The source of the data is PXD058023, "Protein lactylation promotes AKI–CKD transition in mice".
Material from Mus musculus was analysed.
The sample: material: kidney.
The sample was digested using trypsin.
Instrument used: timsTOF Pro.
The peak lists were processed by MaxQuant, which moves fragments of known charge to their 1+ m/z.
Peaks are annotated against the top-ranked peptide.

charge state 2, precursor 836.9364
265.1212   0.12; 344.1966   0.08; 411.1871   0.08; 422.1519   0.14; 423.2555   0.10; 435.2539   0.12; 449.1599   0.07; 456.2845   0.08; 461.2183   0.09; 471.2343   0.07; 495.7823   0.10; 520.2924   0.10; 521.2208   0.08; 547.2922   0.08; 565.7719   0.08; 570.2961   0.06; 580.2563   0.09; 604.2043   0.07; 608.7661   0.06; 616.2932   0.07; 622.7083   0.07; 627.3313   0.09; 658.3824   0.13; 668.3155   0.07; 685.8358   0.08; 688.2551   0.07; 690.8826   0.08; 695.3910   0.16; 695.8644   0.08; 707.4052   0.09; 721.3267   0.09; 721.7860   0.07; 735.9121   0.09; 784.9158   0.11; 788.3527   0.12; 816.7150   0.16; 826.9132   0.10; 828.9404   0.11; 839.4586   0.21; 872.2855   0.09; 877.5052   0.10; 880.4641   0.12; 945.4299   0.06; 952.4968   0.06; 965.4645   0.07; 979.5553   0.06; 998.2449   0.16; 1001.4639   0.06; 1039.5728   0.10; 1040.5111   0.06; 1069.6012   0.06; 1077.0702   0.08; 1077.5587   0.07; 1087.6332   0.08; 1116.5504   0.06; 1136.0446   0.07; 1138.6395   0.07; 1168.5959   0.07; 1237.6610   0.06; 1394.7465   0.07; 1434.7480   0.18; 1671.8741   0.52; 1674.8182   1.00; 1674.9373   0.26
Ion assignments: 423.2555 y3; 839.4586 y7; 1039.5728 y8; 520.2924 y8 2+; 1138.6395 y9; 690.8826 y11 2+; 422.1519 b3; 616.2932 b5-H2O; 265.1212 a2
Plausible peptides: {"YEEIVK[+72.0211]EVSTYIK": "tentative, 40%", "anything else": "tentative, 60%"}
Precursor neutral mass: 1671.858 Da